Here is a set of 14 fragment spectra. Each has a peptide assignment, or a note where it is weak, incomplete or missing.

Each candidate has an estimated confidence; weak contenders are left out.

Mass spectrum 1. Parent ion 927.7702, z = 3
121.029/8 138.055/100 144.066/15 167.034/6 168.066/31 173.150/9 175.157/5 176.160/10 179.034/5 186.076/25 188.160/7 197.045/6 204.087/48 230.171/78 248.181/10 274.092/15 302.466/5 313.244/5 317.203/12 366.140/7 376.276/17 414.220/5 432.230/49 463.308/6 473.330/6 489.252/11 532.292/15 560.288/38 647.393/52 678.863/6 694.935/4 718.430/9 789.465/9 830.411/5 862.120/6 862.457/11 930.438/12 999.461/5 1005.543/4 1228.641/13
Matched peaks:
  230.17 tag ion
  317.20 b1
  376.28 y1
  414.22 b2-18
  432.23 b2
  463.31 y2
  489.25 b3
  532.29 a4
  560.29 b4
  647.39 y4
  678.86 b10-98(2+)
  718.43 y5
  789.47 y6
  930.44 b8
  999.46 b9-98
  1005.54 y8
  1228.64 y11-98
Matches:
1) (+229.16)-SDGAPASDS(+79.97)K(+229.16)PGS(+79.97)SEAAPSSK(+229.16) with an M+1 precursor: 75%
2) (+229.16)-SDGAPAS(+79.97)DSK(+229.16)PGS(+79.97)SEAAPSSK(+229.16) with an M+1 precursor: 10%
3) (+229.16)-SDGAPASDS(+79.97)K(+229.16)PGSS(+79.97)EAAPSSK(+229.16) with an M+1 precursor: 10%

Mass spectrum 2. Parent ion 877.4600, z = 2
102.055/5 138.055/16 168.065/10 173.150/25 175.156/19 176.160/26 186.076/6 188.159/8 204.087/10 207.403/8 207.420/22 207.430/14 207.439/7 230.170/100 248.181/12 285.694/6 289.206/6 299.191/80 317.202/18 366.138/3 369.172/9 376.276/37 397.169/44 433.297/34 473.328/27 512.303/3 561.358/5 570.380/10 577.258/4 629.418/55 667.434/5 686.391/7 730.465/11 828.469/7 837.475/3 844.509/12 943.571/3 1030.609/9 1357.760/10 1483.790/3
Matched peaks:
  102.06 imm(E)
  230.17 tag ion
  369.17 a1
  376.28 y1
  397.17 b1
  433.30 y2
  577.26 b3-18
  629.42 y4
  730.47 y5
  828.47 p-98(2+)
  844.51 y6
  943.57 y7
  1030.61 y8
  1357.76 y11
Matches:
1) (+229.16)-S(+79.97)PTESVNTPVGK(+229.16): 99%
Share of listed intensity explained: 49%
Bonds covered: 8 of 11
Order taken from the database: P2-E4, P9-V10

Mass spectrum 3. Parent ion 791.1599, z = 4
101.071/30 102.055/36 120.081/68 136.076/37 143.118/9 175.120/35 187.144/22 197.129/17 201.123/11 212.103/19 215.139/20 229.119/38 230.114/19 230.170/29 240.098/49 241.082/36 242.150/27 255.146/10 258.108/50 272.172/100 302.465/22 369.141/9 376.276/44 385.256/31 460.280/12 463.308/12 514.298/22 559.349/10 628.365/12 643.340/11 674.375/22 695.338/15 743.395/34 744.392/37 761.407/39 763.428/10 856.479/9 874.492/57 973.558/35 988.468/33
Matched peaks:
  101.07 imm(Q)
  102.06 imm(E)
  175.12 y1
  187.14 internal-TL-28
  197.13 internal-TL-18
  201.12 internal-SL
  212.10 internal-QT-18
  215.14 internal-TL
  229.12 internal-VE
  230.11 internal-QT
  230.17 tag ion
  240.10 internal-EQ-18
  242.15 internal-IQ
  255.15 y2-17
  258.11 internal-EQ
  272.17 y2
  385.26 y3
  460.28 b2
  514.30 y4
  559.35 b3
  643.34 y5
  674.38 b4
  743.40 b5-18
  744.39 y6
  761.41 b5
  856.48 b6-18
  874.49 b6
  973.56 b7
  988.47 y8
Matches:
1) (+229.16)-VMVDSLVEQEIQTSVATLDETEELPR with an M+1 precursor: 99%
Share of listed intensity explained: 76%
Bonds covered: 13 of 25
Order taken from the database: V1-M2, E8-L18, D19-E20

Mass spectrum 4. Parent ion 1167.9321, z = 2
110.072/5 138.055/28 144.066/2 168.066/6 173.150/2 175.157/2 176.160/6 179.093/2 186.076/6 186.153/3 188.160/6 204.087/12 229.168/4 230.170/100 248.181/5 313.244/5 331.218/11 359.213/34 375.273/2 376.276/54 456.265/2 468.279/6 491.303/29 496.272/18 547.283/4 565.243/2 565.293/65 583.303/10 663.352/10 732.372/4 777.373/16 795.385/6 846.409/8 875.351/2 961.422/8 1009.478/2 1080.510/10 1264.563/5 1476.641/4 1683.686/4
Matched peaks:
  110.07 imm(H)
  230.17 tag ion
  331.22 a1
  359.21 b1
  376.28 y1
  468.28 a2
  491.30 y2
  496.27 b2
  565.29 b3-98
  663.35 y4
  732.37 y5-98
  777.37 b5-98
  846.41 y6-98
  875.35 b5
  1009.48 y7-98
  1080.51 y8-98
Matches:
1) (+229.16)-EHS(+79.97)PDS(+79.97)DAYNS(+79.97)GDDK(+229.16): 98%
Share of listed intensity explained: 73%
Bonds covered: 6 of 14
Order taken from the database: S3-D5, S6-S11, G12-D13

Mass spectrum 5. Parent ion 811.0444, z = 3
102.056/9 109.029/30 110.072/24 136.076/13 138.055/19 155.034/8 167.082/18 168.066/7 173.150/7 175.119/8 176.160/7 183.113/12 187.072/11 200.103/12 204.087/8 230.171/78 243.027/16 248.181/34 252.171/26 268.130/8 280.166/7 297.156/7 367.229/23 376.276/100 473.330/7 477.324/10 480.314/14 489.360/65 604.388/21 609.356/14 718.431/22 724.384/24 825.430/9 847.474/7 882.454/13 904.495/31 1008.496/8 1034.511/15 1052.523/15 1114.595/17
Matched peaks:
  102.06 imm(E)
  110.07 imm(H)
  187.07 internal-GE
  230.17 tag ion
  367.23 b1
  376.28 y1
  480.31 b2
  489.36 y2
  604.39 y3
  609.36 b3
  718.43 y4
  724.38 b4
  825.43 b5
  847.47 y5
  882.45 b6
  904.50 y6
  1052.52 b8-98
Matches:
1) (+229.16)-HIEDTGST(+79.97)PS(+79.97)IGENDLK(+229.16): 70%
2) (+229.16)-HIEDTGS(+79.97)TPS(+79.97)IGENDLK(+229.16): 20%
3) (+229.16)-HIEDTGS(+79.97)T(+79.97)PSIGENDLK(+229.16): 10%

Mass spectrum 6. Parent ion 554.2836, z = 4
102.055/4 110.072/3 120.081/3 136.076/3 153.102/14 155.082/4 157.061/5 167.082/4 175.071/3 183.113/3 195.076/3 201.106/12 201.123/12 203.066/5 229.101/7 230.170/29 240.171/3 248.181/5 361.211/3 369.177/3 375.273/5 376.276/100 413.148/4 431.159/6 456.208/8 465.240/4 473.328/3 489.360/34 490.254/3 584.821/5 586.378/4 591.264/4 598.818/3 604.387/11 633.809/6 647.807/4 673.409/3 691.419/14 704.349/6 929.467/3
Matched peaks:
  102.06 imm(E)
  155.08 internal-PG
  175.07 internal-SD-28
  201.11 internal-PM-28
  203.07 internal-SD
  229.10 internal-PM
  230.17 tag ion
  361.21 b1
  376.28 y1
  431.16 internal-PMSD
  465.24 b6-98(2+)
  489.36 y2
  490.25 b2
  586.38 y3-18
  591.26 b8(2+)
  598.82 b9-98(2+)
  604.39 y3
  647.81 b9(2+)
  673.41 y4-18
  691.42 y4
  704.35 b4
  929.47 b6-98
Matches:
1) (+229.16)-MEVDRS(+79.97)PGLPMSDLK(+229.16) with an M+1 precursor: 99%
Share of listed intensity explained: 74%
Bonds covered: 9 of 14
Order taken from the database: V3-D4, R5-G8, P10-M11

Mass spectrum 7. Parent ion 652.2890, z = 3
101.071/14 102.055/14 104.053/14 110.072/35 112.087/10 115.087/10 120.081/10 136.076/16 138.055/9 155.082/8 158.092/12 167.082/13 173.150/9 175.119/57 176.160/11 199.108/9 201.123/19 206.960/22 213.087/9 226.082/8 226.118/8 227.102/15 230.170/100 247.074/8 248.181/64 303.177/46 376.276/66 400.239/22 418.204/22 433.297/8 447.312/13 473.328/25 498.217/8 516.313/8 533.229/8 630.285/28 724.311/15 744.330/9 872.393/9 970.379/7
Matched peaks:
  101.07 imm(Q)
  102.06 imm(E)
  104.05 imm(M)
  112.09 imm(R-17)
  158.09 y1-17
  175.12 y1
  230.17 tag ion
  303.18 y3
  400.24 b2-98
  418.20 y4
  498.22 b2
  533.23 y5
  630.29 y6
  724.31 b4
  744.33 y7
  872.39 y8
  970.38 b6
Matches:
1) (+229.16)-TS(+79.97)PEMDIQNPDDGAR: 80%
2) (+229.16)-T(+79.97)SPEMDIQNPDDGAR: 5%

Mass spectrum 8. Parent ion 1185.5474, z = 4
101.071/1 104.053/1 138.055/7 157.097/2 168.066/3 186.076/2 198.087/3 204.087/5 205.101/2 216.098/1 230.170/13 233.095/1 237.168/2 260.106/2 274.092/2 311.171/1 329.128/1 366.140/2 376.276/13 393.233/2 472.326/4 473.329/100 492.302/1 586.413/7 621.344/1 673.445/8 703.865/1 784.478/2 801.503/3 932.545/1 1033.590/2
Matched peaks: no ion series assigned
Matches: no confident match

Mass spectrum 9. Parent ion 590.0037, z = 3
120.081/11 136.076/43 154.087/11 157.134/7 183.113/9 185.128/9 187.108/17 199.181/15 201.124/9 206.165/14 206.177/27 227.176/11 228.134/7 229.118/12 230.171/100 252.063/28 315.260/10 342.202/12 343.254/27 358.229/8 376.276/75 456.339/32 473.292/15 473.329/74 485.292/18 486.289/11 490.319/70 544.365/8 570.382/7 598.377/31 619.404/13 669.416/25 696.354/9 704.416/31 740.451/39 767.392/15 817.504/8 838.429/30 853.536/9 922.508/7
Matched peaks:
  157.13 internal-IA-28
  185.13 internal-IA
  199.18 internal-LL-28
  201.12 internal-LD-28
  227.18 internal-LL
  229.12 internal-LD
  230.17 tag ion
  342.20 internal-LLD
  376.28 y1
  473.29 y2-17
  485.29 b3-98
  486.29 b3-98 iso1
  490.32 y2
  598.38 b4-98
  669.42 b5-98
  696.35 b4
  704.42 y4
  740.45 b6-98
  767.39 b5
  817.50 y5
  838.43 b6
  853.54 b7-98
Matches:
1) (+229.16)-SVS(+79.97)IAALLDVNK(+229.16): 80%
2) (+229.16)-S(+79.97)VSIAALLDVNK(+229.16): 15%

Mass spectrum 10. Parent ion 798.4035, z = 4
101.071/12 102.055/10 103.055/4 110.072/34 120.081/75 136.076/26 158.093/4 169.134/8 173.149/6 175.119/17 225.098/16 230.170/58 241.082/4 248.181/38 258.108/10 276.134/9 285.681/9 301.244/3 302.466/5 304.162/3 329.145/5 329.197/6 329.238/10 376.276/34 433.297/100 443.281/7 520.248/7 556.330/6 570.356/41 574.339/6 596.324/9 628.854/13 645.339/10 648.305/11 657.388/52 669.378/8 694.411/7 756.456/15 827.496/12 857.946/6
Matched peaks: no ion series assigned
Matches: unassigned

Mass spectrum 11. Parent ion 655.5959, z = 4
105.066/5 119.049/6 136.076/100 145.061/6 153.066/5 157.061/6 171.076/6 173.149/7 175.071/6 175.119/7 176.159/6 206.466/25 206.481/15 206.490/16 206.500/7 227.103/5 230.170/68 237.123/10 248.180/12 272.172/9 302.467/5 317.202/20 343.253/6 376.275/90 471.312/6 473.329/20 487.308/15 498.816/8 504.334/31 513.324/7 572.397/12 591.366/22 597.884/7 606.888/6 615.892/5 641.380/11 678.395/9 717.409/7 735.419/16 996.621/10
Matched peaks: no ion series assigned
Matches: no reliable match

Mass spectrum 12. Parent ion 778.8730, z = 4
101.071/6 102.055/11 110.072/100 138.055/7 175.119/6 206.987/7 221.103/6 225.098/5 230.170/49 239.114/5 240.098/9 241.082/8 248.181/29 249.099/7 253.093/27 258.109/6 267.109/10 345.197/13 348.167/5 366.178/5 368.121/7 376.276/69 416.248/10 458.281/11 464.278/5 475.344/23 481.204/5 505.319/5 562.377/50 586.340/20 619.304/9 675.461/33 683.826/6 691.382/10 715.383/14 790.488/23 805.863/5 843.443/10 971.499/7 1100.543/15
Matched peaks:
  101.07 imm(Q)
  102.06 imm(E)
  110.07 imm(H)
  225.10 internal-DH-28
  230.17 tag ion
  239.11 internal-EH-28
  240.10 internal-QE-18
  249.10 internal-EH-18
  253.09 internal-DH
  258.11 internal-QE
  267.11 internal-EH
  345.20 b1
  366.18 internal-LDH
  368.12 internal-DHD
  376.28 y1
  458.28 b2
  464.28 y6(2+)
  475.34 y2
  481.20 internal-DLDH
  562.38 y3
  586.34 b3
  619.30 b8(2+)
  675.46 y4
  683.83 b9(2+)
  715.38 b4
  790.49 y5
  805.86 b11(2+)
  843.44 b5
  971.50 b6
  1100.54 b7
Matches:
1) (+229.16)-DLQEQQEHEEDSGSDLDHDLSVK(+229.16) with an M+1 precursor: 99%
Share of listed intensity explained: 86%
Bonds covered: 16 of 22
Order taken from the database: E10-D11, S12-D17

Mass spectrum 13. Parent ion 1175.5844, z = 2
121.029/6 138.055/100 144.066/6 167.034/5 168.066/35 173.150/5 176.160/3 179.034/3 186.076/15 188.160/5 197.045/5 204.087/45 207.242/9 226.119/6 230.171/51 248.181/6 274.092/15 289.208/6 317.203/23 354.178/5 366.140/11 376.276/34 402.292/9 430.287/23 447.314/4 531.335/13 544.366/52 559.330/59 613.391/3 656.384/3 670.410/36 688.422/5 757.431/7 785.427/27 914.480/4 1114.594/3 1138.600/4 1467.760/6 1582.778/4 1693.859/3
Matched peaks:
  226.12 internal-PQ
  230.17 tag ion
  289.21 a1
  317.20 b1
  354.18 internal-PQQ
  376.28 y1
  402.29 a2
  430.29 b2
  447.31 y2
  531.34 a3
  544.37 y3
  559.33 b3
  613.39 y4-98
  656.38 b4
  670.41 y5-98
  757.43 a5
  785.43 b5
  914.48 y7-98
  1114.59 y9-98
  1138.60 b8
  1467.76 b11
  1582.78 b12
  1693.86 y14-98
Matches:
1) (+229.16)-SLEPEPQQSLEDGS(+79.97)PAK(+229.16): 98%
Share of listed intensity explained: 58%
Bonds covered: 11 of 16
Order taken from the database: P6-Q8, S9-E11, G13-S14

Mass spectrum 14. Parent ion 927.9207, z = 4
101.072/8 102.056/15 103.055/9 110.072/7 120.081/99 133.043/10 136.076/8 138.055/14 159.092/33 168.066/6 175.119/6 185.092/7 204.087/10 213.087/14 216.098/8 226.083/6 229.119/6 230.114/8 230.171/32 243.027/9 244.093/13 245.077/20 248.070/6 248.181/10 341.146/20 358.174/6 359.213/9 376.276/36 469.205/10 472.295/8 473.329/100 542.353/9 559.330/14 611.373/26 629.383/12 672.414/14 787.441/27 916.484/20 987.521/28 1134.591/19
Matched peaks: no ion series assigned
Matches: no confident match

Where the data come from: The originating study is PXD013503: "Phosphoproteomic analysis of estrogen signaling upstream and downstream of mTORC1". The sample originates from Homo sapiens. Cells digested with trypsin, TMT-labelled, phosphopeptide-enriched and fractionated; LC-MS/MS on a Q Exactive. The spectra were recorded on Q Exactive.